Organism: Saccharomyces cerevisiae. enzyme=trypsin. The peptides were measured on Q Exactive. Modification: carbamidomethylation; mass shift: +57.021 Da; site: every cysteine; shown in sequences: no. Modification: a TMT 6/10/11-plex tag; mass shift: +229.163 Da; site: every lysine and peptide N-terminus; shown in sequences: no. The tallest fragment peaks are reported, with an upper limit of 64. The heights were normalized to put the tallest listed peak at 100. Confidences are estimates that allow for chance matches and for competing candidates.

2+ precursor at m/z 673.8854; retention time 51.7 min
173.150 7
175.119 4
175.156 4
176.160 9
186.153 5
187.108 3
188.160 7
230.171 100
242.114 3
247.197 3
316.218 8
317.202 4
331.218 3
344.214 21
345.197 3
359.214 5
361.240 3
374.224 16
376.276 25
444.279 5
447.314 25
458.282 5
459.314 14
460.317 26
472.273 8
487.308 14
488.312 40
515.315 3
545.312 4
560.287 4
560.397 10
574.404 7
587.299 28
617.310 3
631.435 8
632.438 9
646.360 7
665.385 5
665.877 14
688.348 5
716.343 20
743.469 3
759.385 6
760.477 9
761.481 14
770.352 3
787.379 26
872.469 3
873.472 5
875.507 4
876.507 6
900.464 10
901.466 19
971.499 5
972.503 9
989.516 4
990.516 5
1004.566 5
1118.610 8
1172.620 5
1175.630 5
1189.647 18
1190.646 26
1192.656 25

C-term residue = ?
Lysine, symbol K.

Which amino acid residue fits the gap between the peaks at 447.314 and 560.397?
Subtraction gives 113.083, which matches the residue mass of leucine or isoleucine (L/I) (113.084).

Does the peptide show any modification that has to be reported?
Modifications to report: none.

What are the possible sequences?
NQDEAIAK - 99%

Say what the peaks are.
230.171,intact tag
587.299,b_3
787.379,b_5
376.276,y_1
447.314,y_2
344.214,b_1
716.343,b_4
900.464,b_6
560.397,y_3
760.477,y_5
472.273,b_2
631.435,y_4
316.218,y_4++
759.385,a_5
688.348,a_4
444.279,a_2
971.499,b_7
875.507,y_6
872.469,a_6
770.352,b_5-NH3